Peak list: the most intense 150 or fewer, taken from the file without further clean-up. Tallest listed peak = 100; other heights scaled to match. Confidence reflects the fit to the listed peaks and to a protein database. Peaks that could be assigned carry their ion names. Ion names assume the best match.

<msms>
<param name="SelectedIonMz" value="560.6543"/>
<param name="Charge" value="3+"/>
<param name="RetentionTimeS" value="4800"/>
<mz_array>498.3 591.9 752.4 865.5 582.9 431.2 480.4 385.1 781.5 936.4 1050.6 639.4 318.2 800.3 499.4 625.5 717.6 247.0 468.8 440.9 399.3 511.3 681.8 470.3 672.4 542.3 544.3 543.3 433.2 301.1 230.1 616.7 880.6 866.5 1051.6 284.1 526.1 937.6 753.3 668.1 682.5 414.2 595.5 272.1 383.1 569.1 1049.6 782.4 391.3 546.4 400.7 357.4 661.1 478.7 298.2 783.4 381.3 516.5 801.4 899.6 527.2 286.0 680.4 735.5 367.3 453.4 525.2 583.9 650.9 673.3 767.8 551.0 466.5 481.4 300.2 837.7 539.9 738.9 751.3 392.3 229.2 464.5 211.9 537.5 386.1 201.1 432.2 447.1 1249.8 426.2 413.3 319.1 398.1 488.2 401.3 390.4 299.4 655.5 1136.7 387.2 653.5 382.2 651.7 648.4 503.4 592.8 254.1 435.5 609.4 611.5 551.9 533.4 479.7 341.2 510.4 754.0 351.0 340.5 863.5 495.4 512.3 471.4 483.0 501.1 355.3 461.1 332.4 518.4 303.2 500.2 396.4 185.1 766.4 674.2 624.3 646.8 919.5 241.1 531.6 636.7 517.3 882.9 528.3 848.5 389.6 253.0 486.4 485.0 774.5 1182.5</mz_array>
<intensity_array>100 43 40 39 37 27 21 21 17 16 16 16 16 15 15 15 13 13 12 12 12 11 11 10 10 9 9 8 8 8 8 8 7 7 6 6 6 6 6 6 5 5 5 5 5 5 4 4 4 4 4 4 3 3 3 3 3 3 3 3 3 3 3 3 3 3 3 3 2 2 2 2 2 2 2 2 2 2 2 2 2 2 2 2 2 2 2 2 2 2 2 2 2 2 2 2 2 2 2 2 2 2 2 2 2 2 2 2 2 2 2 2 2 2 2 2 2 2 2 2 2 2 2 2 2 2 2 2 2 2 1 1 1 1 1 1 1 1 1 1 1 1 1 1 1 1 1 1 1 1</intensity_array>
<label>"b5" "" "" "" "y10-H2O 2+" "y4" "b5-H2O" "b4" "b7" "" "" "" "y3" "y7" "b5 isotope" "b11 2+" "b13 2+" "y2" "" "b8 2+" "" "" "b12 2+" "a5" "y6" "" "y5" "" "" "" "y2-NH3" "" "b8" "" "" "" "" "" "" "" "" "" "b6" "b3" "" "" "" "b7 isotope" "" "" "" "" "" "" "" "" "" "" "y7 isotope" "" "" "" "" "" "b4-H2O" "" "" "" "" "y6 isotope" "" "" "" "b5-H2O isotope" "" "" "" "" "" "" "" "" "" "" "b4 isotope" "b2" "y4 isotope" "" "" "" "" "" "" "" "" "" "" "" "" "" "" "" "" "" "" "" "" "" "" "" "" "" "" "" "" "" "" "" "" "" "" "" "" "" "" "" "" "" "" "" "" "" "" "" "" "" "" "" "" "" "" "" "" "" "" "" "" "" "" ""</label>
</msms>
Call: VTALIPWVQQILANN (prob. 0.99)
Modifications: none
Molecular formula: C78H126N20O21
Theoretical neutral mass: 1678.9406 Da
Precursor error: +0.3 ppm
Observed mass: 1678.941 Da
Stretches of unproven order: V1-T2

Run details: Digestion of the proteins employed trypsin. Peptides were fragmented with CID and the spectra were recorded on LTQ Orbitrap Velos. Fragment m/z values are accurate only to about 0.5.